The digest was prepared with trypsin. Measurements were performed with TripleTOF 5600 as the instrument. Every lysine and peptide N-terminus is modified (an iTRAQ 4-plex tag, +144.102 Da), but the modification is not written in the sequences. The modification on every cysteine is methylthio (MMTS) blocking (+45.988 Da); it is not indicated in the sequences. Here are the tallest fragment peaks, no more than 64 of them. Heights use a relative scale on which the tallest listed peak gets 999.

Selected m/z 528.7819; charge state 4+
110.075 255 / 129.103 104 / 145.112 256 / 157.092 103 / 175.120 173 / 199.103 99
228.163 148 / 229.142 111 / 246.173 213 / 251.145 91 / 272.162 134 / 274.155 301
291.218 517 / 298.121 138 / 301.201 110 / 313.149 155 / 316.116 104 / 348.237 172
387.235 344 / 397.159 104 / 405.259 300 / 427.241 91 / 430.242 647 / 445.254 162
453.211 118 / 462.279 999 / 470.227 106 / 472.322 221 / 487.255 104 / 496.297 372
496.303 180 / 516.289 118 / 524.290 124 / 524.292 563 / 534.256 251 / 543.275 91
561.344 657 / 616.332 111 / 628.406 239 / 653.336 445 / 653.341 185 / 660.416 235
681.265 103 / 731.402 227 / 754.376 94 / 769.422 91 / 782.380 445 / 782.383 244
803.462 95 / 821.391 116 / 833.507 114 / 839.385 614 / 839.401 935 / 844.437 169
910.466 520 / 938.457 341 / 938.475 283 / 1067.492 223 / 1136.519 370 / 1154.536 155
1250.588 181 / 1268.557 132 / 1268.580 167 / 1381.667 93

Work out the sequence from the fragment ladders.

The neutral mass is 2111.098 Da for the 4+ precursor at m/z 528.7819.

The y ions, taken from the C-terminus, build up from water plus a proton (19.018):
y1 291.218: +272.200 = K(+144.10)
y2 405.259: +114.041 = N
y3 462.279: +57.020 = G
y4 561.344: +99.065 = V
y5 660.416: +99.072 = V
Intact peptide (MH+) less the final y ion: 1451.69 = an unresolved gap

b ions read from the N-terminal end; the starting point is a proton (1.007):
b1 274.155: +273.148 = E with the terminal +144.10
b2 387.235: +113.080 = L/I
b3 524.292: +137.057 = H
b4 653.336: +129.044 = E
b5 782.380: +129.044 = E
b6 839.401: +57.021 = G
b7 938.475: +99.074 = V
b9 1154.536: +216.061 = a gap that may be D + T, or E + S (this step gives no order)
b10 1268.580: +114.044 = N
b11 1381.667: +113.087 = L/I

The complement of y 660.416 lies 71.03 from b 1381.667: A

That gives ELHEEGV(216.061 Da)NLAVVGNK; these steps do not settle the rest. Each L may be isoleucine.

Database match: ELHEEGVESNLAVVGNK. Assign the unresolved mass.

The gap of 216.061 is ES, calculated 216.075.
The whole peptide comes to 2111.110 Da, against 2111.098 measured.

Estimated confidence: very strong, 99%
Assignments:
* 462.279 = y3
* 839.401 = b6
* 561.344 = y4
* 524.292 = b3
* 291.218 = y1
* 653.336 = b4
* 782.380 = b5
* 496.297 = a3
* 1136.519 = b9-H2O
* 387.235 = b2
* 274.155 = b1
* 405.259 = y2
* 938.475 = b7
* 534.256 = b8 2+
* 660.416 = y5
* 1067.492 = b8
* 1250.588 = b10-H2O
* 1268.580 = b10
* 445.254 = y3-NH3
* 1154.536 = b9
* 524.290 = p-H2O 4+
* 821.391 = b6-H2O
* 1381.667 = b11